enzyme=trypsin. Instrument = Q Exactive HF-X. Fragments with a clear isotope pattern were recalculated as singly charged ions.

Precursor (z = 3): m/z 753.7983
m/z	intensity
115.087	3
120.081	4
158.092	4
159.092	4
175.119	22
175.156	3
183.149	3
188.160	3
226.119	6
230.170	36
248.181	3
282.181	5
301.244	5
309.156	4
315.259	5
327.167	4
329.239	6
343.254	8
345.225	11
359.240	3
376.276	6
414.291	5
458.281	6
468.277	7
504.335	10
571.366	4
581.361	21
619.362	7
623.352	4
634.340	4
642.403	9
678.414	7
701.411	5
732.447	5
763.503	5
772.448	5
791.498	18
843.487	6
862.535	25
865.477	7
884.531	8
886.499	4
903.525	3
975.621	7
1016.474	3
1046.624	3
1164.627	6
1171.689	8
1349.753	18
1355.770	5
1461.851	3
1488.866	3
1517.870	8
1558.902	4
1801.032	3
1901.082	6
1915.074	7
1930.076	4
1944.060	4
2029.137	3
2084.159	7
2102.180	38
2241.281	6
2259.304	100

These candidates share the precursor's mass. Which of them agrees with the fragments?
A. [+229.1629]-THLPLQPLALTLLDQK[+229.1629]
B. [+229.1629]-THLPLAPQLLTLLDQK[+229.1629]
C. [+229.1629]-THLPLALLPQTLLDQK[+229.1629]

The answer is C.

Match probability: 99%
Peak labels: intact tag at 230.170, b3-H2O^2 at 282.181, int(PQT-H2O) at 309.156, int(PQT) at 327.167, y1 at 376.276, b2 at 468.277, y2 at 504.335, b3 at 581.361, y3 at 619.362, b4 at 678.414, y4 at 732.447, a5 at 763.503, b5 at 791.498, b6 at 862.535, b7 at 975.621, y8 at 1171.689